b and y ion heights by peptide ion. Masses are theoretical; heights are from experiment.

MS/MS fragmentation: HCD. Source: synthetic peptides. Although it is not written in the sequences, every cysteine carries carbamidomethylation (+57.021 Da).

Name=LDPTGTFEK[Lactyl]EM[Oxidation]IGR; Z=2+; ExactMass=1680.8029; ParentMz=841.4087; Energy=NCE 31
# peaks
1. m/z 175.119 I 54.1 = y_1
2. m/z 229.118 I 31.5 = b_2
3. m/z 232.140 I 37.9 = y_2
4. m/z 345.224 I 14.0 = y_3
5. m/z 427.219 I 33.3 = b_4
6. m/z 484.240 I 4.3 = b_5
7. m/z 492.260 I 13.9 = y_4
8. m/z 585.288 I 15.1 = b_6
9. m/z 621.302 I 27.1 = y_5
10. m/z 628.303 I 7.3 = y_10++
11. m/z 678.827 I 9.4 = y_11++
12. m/z 725.842 I 6.7 = b_12++
13. m/z 727.353 I 100.0 = y_12++
14. m/z 732.356 I 20.4 = b_7
15. m/z 754.353 I 2.9 = b_13++
16. m/z 821.419 I 50.4 = y_6
17. m/z 861.399 I 8.6 = b_8
18. m/z 950.461 I 37.2 = y_7
19. m/z 1097.530 I 28.0 = y_8
20. m/z 1198.577 I 6.8 = y_9
21. m/z 1255.599 I 37.3 = y_10
22. m/z 1356.646 I 22.3 = y_11
23. m/z 1450.677 I 0.7 = b_12
24. m/z 1453.699 I 2.8 = y_12
$$$$

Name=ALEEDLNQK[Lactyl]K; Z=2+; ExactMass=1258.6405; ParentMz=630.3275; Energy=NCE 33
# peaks
1. m/z 147.113 I 18.5 = y_1
2. m/z 185.128 I 78.8 = b_2
3. m/z 314.171 I 16.1 = b_3
4. m/z 347.229 I 41.7 = y_2
5. m/z 351.711 I 1.6 = y_5++
6. m/z 409.224 I 2.3 = y_6++
7. m/z 473.746 I 1.1 = y_7++
8. m/z 475.287 I 16.0 = y_3
9. m/z 558.241 I 6.2 = b_5
10. m/z 589.330 I 49.5 = y_4
11. m/z 671.325 I 4.3 = b_6
12. m/z 702.414 I 37.7 = y_5
13. m/z 817.441 I 57.6 = y_6
14. m/z 913.426 I 1.3 = b_8
15. m/z 946.484 I 73.8 = y_7
16. m/z 1075.527 I 100.0 = y_8
17. m/z 1113.542 I 1.3 = b_9
18. m/z 1188.611 I 2.3 = y_9
$$$$

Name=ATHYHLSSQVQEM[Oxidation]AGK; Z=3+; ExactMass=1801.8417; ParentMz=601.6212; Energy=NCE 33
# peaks
1. m/z 147.113 I 23.2 = y_1
2. m/z 173.092 I 24.0 = b_2
3. m/z 204.134 I 42.1 = y_2
4. m/z 275.171 I 36.2 = y_3
5. m/z 305.640 I 40.2 = b_5++
6. m/z 310.151 I 41.7 = b_3
7. m/z 362.182 I 28.9 = b_6++
8. m/z 389.692 I 12.6 = y_7++
9. m/z 405.698 I 53.1 = b_7++
10. m/z 422.207 I 38.3 = y_4
11. m/z 449.214 I 21.4 = b_8++
12. m/z 473.214 I 30.1 = b_4
13. m/z 513.244 I 41.8 = b_9++
14. m/z 551.249 I 51.6 = y_5
15. m/z 597.295 I 24.9 = y_11++
16. m/z 610.273 I 100.0 = b_5
17. m/z 679.308 I 91.9 = y_6
18. m/z 691.328 I 14.9 = b_12++
19. m/z 723.357 I 45.6 = b_6
20. m/z 778.376 I 71.7 = y_7
21. m/z 815.886 I 18.0 = y_14++
22. m/z 897.421 I 21.4 = b_8
23. m/z 906.435 I 20.0 = y_8
24. m/z 993.467 I 20.7 = y_9
25. m/z 1025.480 I 30.5 = b_9
26. m/z 1080.499 I 25.7 = y_10
27. m/z 1124.548 I 20.2 = b_10
$$$$

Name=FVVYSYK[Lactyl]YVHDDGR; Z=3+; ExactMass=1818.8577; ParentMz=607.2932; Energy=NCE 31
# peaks
1. m/z 175.119 I 100.0 = y_1
2. m/z 232.140 I 20.7 = y_2
3. m/z 247.144 I 46.1 = b_2
4. m/z 300.130 I 10.8 = y_5++
5. m/z 346.213 I 8.9 = b_3
6. m/z 347.167 I 15.9 = y_3
7. m/z 462.194 I 13.2 = y_4
8. m/z 509.276 I 18.1 = b_4
9. m/z 599.253 I 20.4 = y_5
10. m/z 612.786 I 32.1 = y_9++
11. m/z 656.302 I 27.3 = y_10++
12. m/z 698.322 I 14.3 = y_6
13. m/z 737.833 I 15.3 = y_11++
14. m/z 787.368 I 23.5 = y_12++
15. m/z 794.870 I 7.3 = b_12++
16. m/z 823.380 I 5.3 = b_13++
17. m/z 836.902 I 6.4 = y_13++
18. m/z 861.385 I 13.9 = y_7
19. m/z 1061.501 I 11.3 = y_8
20. m/z 1311.596 I 10.8 = y_10
21. m/z 1473.705 I 2.4 = b_11
$$$$

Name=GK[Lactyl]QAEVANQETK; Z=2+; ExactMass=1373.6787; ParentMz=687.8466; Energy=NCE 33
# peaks
1. m/z 147.113 I 7.1 = y_1
2. m/z 248.160 I 16.3 = y_2
3. m/z 258.145 I 100.0 = b_2
4. m/z 345.674 I 0.3 = y_6++
5. m/z 377.203 I 10.2 = y_3
6. m/z 386.203 I 36.2 = b_3
7. m/z 395.209 I 0.7 = y_7++
8. m/z 457.241 I 15.2 = b_4
9. m/z 505.262 I 14.1 = y_4
10. m/z 559.278 I 0.7 = y_10++
11. m/z 586.283 I 5.6 = b_5
12. m/z 619.305 I 37.5 = y_5
13. m/z 659.336 I 1.0 = y_11++
14. m/z 685.352 I 3.4 = b_6
15. m/z 690.342 I 77.0 = y_6
16. m/z 756.389 I 1.4 = b_7
17. m/z 789.410 I 55.2 = y_7
18. m/z 918.453 I 56.9 = y_8
19. m/z 989.490 I 91.9 = y_9
20. m/z 998.490 I 0.6 = b_9
21. m/z 1117.548 I 55.8 = y_10
22. m/z 1127.533 I 0.4 = b_10
$$$$

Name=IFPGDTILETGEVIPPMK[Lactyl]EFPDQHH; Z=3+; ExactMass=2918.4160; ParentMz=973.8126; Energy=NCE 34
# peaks
1. m/z 156.077 I 55.9 = y_1
2. m/z 261.160 I 19.3 = b_2
3. m/z 358.213 I 10.2 = b_3
4. m/z 633.274 I 32.4 = y_5
5. m/z 669.301 I 27.4 = y_10++
6. m/z 717.827 I 98.2 = y_11++
7. m/z 780.342 I 17.2 = y_6
8. m/z 857.477 I 13.2 = b_8
9. m/z 909.385 I 10.8 = y_7
10. m/z 967.459 I 13.8 = y_16++
11. m/z 1070.548 I 26.3 = b_19++
12. m/z 1109.501 I 13.1 = y_8
13. m/z 1273.631 I 14.2 = b_12
14. m/z 1281.613 I 11.7 = y_22++
15. m/z 1337.594 I 22.7 = y_10
16. m/z 1434.647 I 100.0 = y_11
$$$$

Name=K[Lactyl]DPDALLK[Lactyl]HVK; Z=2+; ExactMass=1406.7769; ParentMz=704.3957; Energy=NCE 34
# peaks
1. m/z 147.113 I 15.3 = y_1
2. m/z 246.181 I 7.4 = y_2
3. m/z 300.137 I 2.5 = b_5++
4. m/z 316.150 I 53.4 = b_2
5. m/z 383.240 I 31.2 = y_3
6. m/z 413.203 I 3.0 = b_3
7. m/z 440.784 I 2.1 = y_7++
8. m/z 498.298 I 2.7 = y_8++
9. m/z 546.824 I 53.4 = y_9++
10. m/z 583.356 I 25.0 = y_4
11. m/z 599.267 I 5.9 = b_5
12. m/z 604.338 I 4.0 = y_10++
13. m/z 696.440 I 28.3 = y_5
14. m/z 712.351 I 3.2 = b_6
15. m/z 809.524 I 20.3 = y_6
16. m/z 825.435 I 2.5 = b_7
17. m/z 880.561 I 29.8 = y_7
18. m/z 995.588 I 25.5 = y_8
19. m/z 1092.641 I 100.0 = y_9
20. m/z 1162.610 I 2.4 = b_9
21. m/z 1207.668 I 12.7 = y_10
$$$$

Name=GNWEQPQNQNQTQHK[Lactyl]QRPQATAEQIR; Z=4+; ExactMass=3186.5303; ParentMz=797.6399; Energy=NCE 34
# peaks
1. m/z 172.072 I 5.7 = b_2
2. m/z 175.119 I 9.4 = y_1
3. m/z 288.203 I 1.0 = y_2
4. m/z 358.151 I 16.8 = b_3
5. m/z 416.262 I 4.7 = y_3
6. m/z 487.194 I 11.2 = b_4
7. m/z 545.629 I 2.5 = y_13+++
8. m/z 585.323 I 6.2 = y_10++
9. m/z 615.252 I 3.4 = b_5
10. m/z 616.341 I 0.8 = y_5
11. m/z 621.998 I 1.4 = y_15+++
12. m/z 649.352 I 9.5 = y_11++
13. m/z 664.684 I 1.2 = y_16+++
14. m/z 702.698 I 3.7 = y_17+++
15. m/z 717.389 I 1.4 = y_6
16. m/z 745.384 I 2.1 = y_18+++
17. m/z 749.410 I 16.6 = y_12++
18. m/z 783.399 I 12.0 = y_19+++
19. m/z 788.426 I 1.8 = y_7
20. m/z 817.940 I 25.2 = y_13++
21. m/z 824.390 I 1.9 = b_20+++
22. m/z 826.085 I 8.2 = y_20+++
23. m/z 858.436 I 100.0 = y_21+++
24. m/z 881.969 I 13.0 = y_14++
25. m/z 901.122 I 1.0 = y_22+++
26. m/z 932.493 I 24.3 = y_15++
27. m/z 944.136 I 1.6 = y_23+++
28. m/z 996.522 I 13.6 = y_16++
29. m/z 1006.163 I 1.1 = y_24+++
30. m/z 1013.537 I 10.4 = y_9
31. m/z 1053.544 I 22.1 = y_17++
32. m/z 1117.573 I 13.1 = y_18++
33. m/z 1174.594 I 28.9 = y_19++
34. m/z 1236.082 I 1.2 = b_20++
35. m/z 1238.624 I 6.8 = y_20++
36. m/z 1287.150 I 9.2 = y_21++
$$$$

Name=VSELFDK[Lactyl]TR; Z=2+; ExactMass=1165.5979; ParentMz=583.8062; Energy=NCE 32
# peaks
1. m/z 175.119 I 100.0 = y_1
2. m/z 187.108 I 22.6 = b_2
3. m/z 316.150 I 29.4 = b_3
4. m/z 369.693 I 7.6 = y_5++
5. m/z 426.235 I 8.7 = y_6++
6. m/z 429.234 I 6.8 = b_4
7. m/z 476.283 I 18.6 = y_3
8. m/z 534.272 I 8.2 = y_8++
9. m/z 576.303 I 2.4 = b_5
10. m/z 591.310 I 23.1 = y_4
11. m/z 738.378 I 65.3 = y_5
12. m/z 851.462 I 19.4 = y_6
13. m/z 891.446 I 1.1 = b_7
14. m/z 980.505 I 27.4 = y_7
15. m/z 1067.537 I 27.5 = y_8
$$$$

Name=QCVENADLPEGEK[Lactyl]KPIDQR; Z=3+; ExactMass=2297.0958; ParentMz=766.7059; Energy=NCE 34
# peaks
1. m/z 175.119 I 14.0 = y_1
2. m/z 303.178 I 100.0 = y_2
3. m/z 418.204 I 8.0 = y_3
4. m/z 628.341 I 61.5 = y_5
5. m/z 684.859 I 54.1 = y_11++
6. m/z 741.402 I 25.0 = y_12++
7. m/z 756.436 I 17.7 = y_6
8. m/z 798.915 I 4.7 = y_13++
9. m/z 834.434 I 7.5 = y_14++
10. m/z 891.455 I 8.9 = y_15++
11. m/z 955.976 I 7.0 = y_16++
12. m/z 956.552 I 9.2 = y_7
13. m/z 1142.616 I 16.3 = y_9
14. m/z 1271.659 I 7.5 = y_10
15. m/z 1368.712 I 45.4 = y_11
$$$$

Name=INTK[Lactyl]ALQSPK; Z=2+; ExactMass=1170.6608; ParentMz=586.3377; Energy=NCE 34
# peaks
1. m/z 147.113 I 42.3 = y_1
2. m/z 228.134 I 42.2 = b_2
3. m/z 244.166 I 67.8 = y_2
4. m/z 329.182 I 17.7 = b_3
5. m/z 331.198 I 49.9 = y_3
6. m/z 422.250 I 7.8 = y_7++
7. m/z 459.256 I 22.2 = y_4
8. m/z 472.774 I 13.9 = y_8++
9. m/z 529.298 I 8.4 = b_4
10. m/z 529.796 I 3.8 = y_9++
11. m/z 572.340 I 34.7 = y_5
12. m/z 600.335 I 7.7 = b_5
13. m/z 643.377 I 100.0 = y_6
14. m/z 843.493 I 48.8 = y_7
15. m/z 928.510 I 3.0 = b_8
16. m/z 944.541 I 75.3 = y_8
17. m/z 1058.584 I 34.2 = y_9
$$$$

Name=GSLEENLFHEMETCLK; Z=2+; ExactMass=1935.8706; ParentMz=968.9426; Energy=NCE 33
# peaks
1. m/z 145.061 I 8.2 = b_2
2. m/z 147.113 I 7.4 = y_1
3. m/z 258.145 I 12.4 = b_3
4. m/z 387.187 I 30.7 = b_4
5. m/z 516.230 I 14.0 = b_5
6. m/z 630.273 I 21.9 = b_6
7. m/z 743.357 I 65.1 = b_7
8. m/z 1047.460 I 100.0 = y_8
9. m/z 1517.658 I 5.9 = b_13
$$$$

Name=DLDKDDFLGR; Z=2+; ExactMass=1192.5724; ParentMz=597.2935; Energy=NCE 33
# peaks
1. m/z 175.119 I 25.5 = y_1
2. m/z 229.118 I 22.8 = b_2
3. m/z 232.140 I 15.5 = y_2
4. m/z 344.145 I 3.6 = b_3
5. m/z 345.224 I 8.6 = y_3
6. m/z 425.725 I 33.7 = y_7++
7. m/z 472.240 I 3.1 = b_4
8. m/z 483.238 I 34.6 = y_8++
9. m/z 492.293 I 38.0 = y_4
10. m/z 539.780 I 18.2 = y_9++
11. m/z 587.267 I 7.5 = b_5
12. m/z 607.320 I 43.6 = y_5
13. m/z 702.294 I 5.4 = b_6
14. m/z 722.347 I 100.0 = y_6
15. m/z 849.362 I 2.6 = b_7
16. m/z 850.442 I 38.7 = y_7
17. m/z 962.447 I 1.6 = b_8
18. m/z 965.469 I 64.9 = y_8
19. m/z 1078.553 I 0.6 = y_9
$$$$

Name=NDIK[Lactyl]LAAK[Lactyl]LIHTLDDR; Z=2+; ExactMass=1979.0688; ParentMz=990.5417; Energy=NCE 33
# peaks
1. m/z 175.119 I 35.3 = y_1
2. m/z 290.146 I 49.4 = y_2
3. m/z 518.257 I 7.3 = y_4
4. m/z 619.305 I 22.3 = y_5
5. m/z 719.407 I 8.0 = y_12++
6. m/z 756.363 I 64.2 = y_6
7. m/z 819.465 I 9.9 = y_13++
8. m/z 869.448 I 34.8 = y_7
9. m/z 982.532 I 54.3 = y_8
10. m/z 1182.648 I 33.6 = y_9
11. m/z 1253.685 I 57.8 = y_10
12. m/z 1324.722 I 100.0 = y_11
13. m/z 1437.806 I 55.5 = y_12
14. m/z 1637.922 I 10.9 = y_13
$$$$